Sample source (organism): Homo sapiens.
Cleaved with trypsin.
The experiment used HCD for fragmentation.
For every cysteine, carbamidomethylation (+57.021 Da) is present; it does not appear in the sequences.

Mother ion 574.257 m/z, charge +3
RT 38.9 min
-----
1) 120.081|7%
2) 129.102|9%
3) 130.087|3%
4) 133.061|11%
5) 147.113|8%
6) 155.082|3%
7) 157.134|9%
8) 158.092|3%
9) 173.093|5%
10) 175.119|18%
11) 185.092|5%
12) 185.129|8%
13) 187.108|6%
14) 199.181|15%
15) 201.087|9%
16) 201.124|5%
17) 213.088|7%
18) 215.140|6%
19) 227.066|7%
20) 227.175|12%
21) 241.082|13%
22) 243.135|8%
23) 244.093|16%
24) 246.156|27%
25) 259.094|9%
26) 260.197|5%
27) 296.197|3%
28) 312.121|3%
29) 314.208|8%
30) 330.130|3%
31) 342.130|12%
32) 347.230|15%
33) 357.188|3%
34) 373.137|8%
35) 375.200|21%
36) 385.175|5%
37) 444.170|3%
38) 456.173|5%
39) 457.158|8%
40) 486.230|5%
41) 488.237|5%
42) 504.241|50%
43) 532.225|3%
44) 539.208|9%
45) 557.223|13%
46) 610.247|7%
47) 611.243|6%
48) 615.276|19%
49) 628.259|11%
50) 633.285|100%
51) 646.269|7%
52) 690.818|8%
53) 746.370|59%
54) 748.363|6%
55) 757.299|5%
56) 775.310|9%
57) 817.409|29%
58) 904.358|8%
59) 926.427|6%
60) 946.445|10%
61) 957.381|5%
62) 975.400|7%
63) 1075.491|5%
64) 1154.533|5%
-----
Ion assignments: [(155.08, "internal-TA-H2O"), (157.13, "internal-AL-CO"), (158.09, "y(1)-NH3"), (173.09, "internal-TA"), (175.12, "y(1)"), (185.13, "internal-AL"), (201.09, "internal-AE"), (215.14, "internal-LE-CO"), (227.07, "b(2)-NH3"), (241.08, "internal-EQ[Deamidated]-H2O"), (243.14, "internal-LE"), (244.09, "b(2)"), (246.16, "y(2)"), (259.09, "internal-EQ[Deamidated]"), (312.12, "internal-AEQ[Deamidated]-H2O"), (330.13, "internal-AEQ[Deamidated]"), (357.19, "y(3)-H2O"), (373.14, "b(3)"), (375.20, "y(3)"), (456.17, "b(4)-H2O"), (457.16, "b(4)-NH3"), (486.23, "y(4)-H2O"), (504.24, "y(4)"), (557.22, "b(5)-H2O"), (615.28, "y(5)-H2O"), (628.26, "b(6)-H2O"), (633.29, "y(5)"), (646.27, "b(6)"), (746.37, "y(6)"), (757.30, "b(7)-H2O"), (775.31, "b(7)"), (817.41, "y(7)"), (904.36, "b(8)"), (946.45, "y(8)"), (957.38, "b(9)-H2O"), (975.40, "b(9)"), (1075.49, "y(9)")]
Interpretation: DQETTAEQ[Deamidated]ALEEEAR
Assignment confidence: very high
Chemical formula: C68H109N19O33
Bond coverage: 11 of 14
Species: Homo sapiens
Precursor neutral mass: 1719.749 Da
Order not shown by the fragments: D1-Q2, T4-A6